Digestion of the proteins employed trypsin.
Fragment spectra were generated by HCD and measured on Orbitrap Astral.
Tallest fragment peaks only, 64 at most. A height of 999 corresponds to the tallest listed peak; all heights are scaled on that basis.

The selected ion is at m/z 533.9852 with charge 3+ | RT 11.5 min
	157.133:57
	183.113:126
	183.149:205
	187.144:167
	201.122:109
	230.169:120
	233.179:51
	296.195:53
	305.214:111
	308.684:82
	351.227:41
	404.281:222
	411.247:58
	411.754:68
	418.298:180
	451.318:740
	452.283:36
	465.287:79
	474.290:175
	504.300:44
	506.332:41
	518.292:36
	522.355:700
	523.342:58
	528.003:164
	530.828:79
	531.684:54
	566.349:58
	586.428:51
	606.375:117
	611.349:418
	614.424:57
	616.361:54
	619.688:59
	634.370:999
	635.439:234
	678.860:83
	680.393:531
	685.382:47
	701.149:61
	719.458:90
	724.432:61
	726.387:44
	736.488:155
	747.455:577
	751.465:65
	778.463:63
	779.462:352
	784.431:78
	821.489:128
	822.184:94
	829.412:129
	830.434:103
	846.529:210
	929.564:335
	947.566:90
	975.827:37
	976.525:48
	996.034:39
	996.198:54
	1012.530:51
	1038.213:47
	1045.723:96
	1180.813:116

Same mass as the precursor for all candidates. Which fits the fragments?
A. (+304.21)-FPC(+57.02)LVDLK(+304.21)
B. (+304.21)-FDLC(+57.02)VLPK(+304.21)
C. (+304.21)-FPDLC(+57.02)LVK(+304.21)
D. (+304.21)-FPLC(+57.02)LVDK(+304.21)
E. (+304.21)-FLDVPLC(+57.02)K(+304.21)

Which one? E, (+304.21)-FLDVPLC(+57.02)K(+304.21). Matched b and y ions stand at 2 for A, 3 for B, 2 for C, 3 for D and 9 for E.

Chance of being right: 0.99
Identified fragments:
whole tag	305.214
y4++	411.247
y1	451.318
b1	452.283
y6++	518.292
y2	611.349
b3	680.393
y3	724.432
a4	751.465
b4	779.462
y4	821.489